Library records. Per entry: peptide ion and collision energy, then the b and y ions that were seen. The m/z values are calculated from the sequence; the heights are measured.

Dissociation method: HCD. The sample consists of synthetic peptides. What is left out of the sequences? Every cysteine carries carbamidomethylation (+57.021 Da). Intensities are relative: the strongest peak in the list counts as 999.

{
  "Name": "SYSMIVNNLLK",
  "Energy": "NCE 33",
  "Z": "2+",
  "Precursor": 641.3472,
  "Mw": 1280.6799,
  "peaks": {"147.113": [187, "y1"], "251.103": [700, "b2"], "260.197": [131, "y2"], "338.135": [622, "b3"], "373.281": [89, "y3"], "407.263": [26, "y7++"], "469.175": [46, "b4"], "487.324": [156, "y4"], "601.367": [498, "y5"], "700.435": [992, "y6"], "813.519": [879, "y7"], "944.560": [347, "y8"], "1031.592": [999, "y9"]}
}

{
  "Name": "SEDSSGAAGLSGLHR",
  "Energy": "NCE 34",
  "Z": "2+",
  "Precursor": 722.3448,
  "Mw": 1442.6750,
  "peaks": {"175.119": [369, "y1"], "217.082": [442, "b2"], "312.178": [159, "y2"], "332.109": [353, "b3"], "370.214": [16, "y7++"], "405.733": [28, "y8++"], "419.141": [69, "b4"], "425.262": [34, "y3"], "441.251": [13, "y9++"], "469.762": [39, "y10++"], "482.283": [192, "y4"], "513.278": [29, "y11++"], "556.794": [37, "y12++"], "563.194": [24, "b6"], "569.315": [438, "y5"], "614.307": [55, "y13++"], "634.231": [51, "b7"], "682.399": [158, "y6"], "739.421": [999, "y7"], "762.290": [16, "b9"], "810.458": [931, "y8"], "881.495": [353, "y9"], "938.517": [650, "y10"], "1025.549": [513, "y11"], "1112.581": [280, "y12"], "1132.512": [32, "b13"], "1227.608": [351, "y13"], "1269.571": [18, "b14"]}
}

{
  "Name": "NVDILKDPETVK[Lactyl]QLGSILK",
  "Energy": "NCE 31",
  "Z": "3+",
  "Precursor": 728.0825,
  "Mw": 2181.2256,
  "peaks": {"147.113": [423, "y1"], "214.119": [792, "b2"], "260.197": [292, "y2"], "329.146": [999, "b3"], "342.208": [94, "b6++"], "373.281": [29, "y3"], "442.230": [466, "b4"], "460.313": [164, "y4"], "479.800": [176, "y8++"], "517.334": [355, "y5"], "529.334": [41, "y9++"], "555.314": [330, "b5"], "630.419": [445, "y6"], "644.380": [107, "y11++"], "683.409": [73, "b6"], "758.477": [255, "y7"], "798.436": [123, "b7"], "814.467": [44, "y14++"], "927.551": [44, "y16++"], "958.593": [424, "y8"], "985.064": [137, "y17++"], "1024.531": [115, "b9"], "1057.662": [56, "y9"], "1125.579": [141, "b10"], "1158.709": [16, "y10"], "1224.647": [104, "b11"], "1384.805": [157, "y12"], "1499.832": [349, "y13"]}
}